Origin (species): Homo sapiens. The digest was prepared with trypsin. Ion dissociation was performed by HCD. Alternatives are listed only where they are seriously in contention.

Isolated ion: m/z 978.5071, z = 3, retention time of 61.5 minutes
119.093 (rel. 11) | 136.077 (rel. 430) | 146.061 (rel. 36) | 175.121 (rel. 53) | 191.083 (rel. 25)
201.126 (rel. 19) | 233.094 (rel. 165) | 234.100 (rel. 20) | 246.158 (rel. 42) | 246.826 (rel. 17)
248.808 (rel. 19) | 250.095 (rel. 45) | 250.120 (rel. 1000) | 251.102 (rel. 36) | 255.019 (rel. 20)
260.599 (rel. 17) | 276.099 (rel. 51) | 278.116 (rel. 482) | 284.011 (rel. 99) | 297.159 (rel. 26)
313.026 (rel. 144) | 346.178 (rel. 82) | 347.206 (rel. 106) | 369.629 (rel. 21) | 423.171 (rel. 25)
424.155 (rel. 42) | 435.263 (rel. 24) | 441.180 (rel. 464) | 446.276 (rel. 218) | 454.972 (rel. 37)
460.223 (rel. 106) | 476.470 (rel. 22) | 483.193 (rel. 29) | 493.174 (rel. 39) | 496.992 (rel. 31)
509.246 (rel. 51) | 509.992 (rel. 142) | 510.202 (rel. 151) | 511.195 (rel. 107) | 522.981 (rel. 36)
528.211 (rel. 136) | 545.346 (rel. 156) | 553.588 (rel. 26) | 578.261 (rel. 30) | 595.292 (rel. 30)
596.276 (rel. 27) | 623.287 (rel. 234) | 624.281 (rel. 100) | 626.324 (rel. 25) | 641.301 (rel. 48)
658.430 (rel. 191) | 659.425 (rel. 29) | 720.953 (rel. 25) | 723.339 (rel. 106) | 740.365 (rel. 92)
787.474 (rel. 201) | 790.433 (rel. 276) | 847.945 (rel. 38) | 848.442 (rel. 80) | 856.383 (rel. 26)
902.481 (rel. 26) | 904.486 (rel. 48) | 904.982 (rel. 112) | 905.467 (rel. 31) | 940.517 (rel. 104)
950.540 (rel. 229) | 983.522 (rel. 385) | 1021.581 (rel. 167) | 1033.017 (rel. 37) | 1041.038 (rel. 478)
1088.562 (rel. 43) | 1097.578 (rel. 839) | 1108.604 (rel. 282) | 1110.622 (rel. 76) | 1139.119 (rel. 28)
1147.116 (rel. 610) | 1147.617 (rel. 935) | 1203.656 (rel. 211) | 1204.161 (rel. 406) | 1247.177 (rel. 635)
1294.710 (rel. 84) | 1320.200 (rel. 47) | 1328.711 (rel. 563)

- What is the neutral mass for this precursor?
  The m/z less the proton mass (1.00728), all multiplied by 3, is 2932.499 Da.

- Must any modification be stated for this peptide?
  No reportable modification.

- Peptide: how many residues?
  26 residues long.

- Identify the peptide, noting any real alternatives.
  NYYSLVLDSALDRESVSAYELVVTAR
ID confidence: near certain
Competing matches: none

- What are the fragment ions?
  136.077 -> imm. Y; 175.121 -> y1; 201.126 -> SL internal; 246.158 -> y2; 250.120 -> a2; 278.116 -> b2; 347.206 -> y3; 423.171 -> b3-H2O; 424.155 -> b3-NH3; 441.180 -> b3; 446.276 -> y4; 510.202 -> b4-H2O; 528.211 -> b4; 545.346 -> y5; 623.287 -> b5-H2O; 641.301 -> b5; 658.430 -> y6; 723.339 -> b6-NH3; 740.365 -> b6; 787.474 -> y7; 790.433 -> y14 2+; 847.945 -> y15 2+; 904.486 -> y16 2+; 950.540 -> y8; 983.522 -> y18 2+; 1021.581 -> y9; 1041.038 -> y19 2+; 1097.578 -> y20 2+; 1108.604 -> y10; 1147.116 -> y21 2+; 1147.617 -> y21 2+ iso1; 1203.656 -> y22 2+; 1204.161 -> y22 2+ iso1; 1247.177 -> y23 2+; 1294.710 -> y12; 1320.200 -> y24-NH3 2+; 1328.711 -> y24 2+